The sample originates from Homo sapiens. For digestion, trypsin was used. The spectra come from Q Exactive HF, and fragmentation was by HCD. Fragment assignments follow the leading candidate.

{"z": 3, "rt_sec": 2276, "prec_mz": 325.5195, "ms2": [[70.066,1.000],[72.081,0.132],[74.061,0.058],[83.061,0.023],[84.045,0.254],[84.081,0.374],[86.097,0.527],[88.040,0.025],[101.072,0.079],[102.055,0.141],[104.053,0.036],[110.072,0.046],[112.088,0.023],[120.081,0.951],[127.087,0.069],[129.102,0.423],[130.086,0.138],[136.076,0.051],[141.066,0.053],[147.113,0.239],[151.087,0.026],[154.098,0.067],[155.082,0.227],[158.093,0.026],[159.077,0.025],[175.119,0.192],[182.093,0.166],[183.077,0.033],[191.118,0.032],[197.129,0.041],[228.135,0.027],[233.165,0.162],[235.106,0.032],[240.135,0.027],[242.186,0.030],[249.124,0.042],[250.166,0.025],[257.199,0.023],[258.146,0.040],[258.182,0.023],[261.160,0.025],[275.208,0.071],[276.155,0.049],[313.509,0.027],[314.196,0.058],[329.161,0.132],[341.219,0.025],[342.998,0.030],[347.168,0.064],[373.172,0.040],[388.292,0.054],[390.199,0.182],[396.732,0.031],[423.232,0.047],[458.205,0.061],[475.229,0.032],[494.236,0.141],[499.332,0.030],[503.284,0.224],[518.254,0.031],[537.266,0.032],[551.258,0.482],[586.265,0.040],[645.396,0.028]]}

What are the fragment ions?
- 120.081: imm(F)
- 86.097: imm(L/I)
- 129.102: y1-H2O
- 84.081: imm(K-NH3)
- 84.045: a1
- 147.113: y1
- 155.082: a2
- 102.055: imm(E)
- 130.086: y1-NH3
- 101.072: imm(Q)
- 275.208: y2
- 314.196: y5-H2O^2+
- 74.061: y1^2+
- 388.292: y3
- 183.077: b2
- 396.732: y6^2+
- 645.396: y5
- 250.166: y4-NH3^2+
- 257.199: y2-H2O
- 258.182: y2-NH3

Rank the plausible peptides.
{"(-17.03)-QAFEQIKK": "90%"}

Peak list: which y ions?
y1, y2, y3, y5 and y6.